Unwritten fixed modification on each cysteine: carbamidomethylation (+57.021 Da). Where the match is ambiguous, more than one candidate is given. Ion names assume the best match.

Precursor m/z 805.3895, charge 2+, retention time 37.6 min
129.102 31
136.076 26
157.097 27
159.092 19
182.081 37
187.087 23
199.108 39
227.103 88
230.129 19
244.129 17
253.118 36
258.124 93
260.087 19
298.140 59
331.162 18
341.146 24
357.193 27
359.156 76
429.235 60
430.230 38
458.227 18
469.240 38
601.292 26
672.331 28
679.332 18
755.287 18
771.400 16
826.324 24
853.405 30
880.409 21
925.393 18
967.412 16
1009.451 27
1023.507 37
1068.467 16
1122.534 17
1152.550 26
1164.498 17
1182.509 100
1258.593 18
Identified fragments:
129.102	a2
136.076	immonium Y
157.097	b2
182.081	y1
244.129	b3
253.118	y2
260.087	internal GSD
331.162	a4
341.146	b4-H2O
359.156	b4
430.230	a5
458.227	b5
679.332	b14++
853.405	y8
1023.507	y10
1152.550	y11
1258.593	b13
Match: VGSDVEGISKGDNVAY - 99%
PTMs: none; Precursor error: +0.8 ppm; Matched intensity: 38%; Bonds covered: 9 of 15; Source protein: Uncharacterized protein LOC116307088 (LOC116307088, A0A6P8J0U0); Residues: 102-117; Residues the ladder does not order: V1-G2, G7-I8, S9-N13

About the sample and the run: Sample from Actinia fragacea. Experimental condition: extract: SDT buffer protein extract, trypsin digest. Digestion protease: trypsin. Instrument = Q Exactive HF; fragmentation = HCD.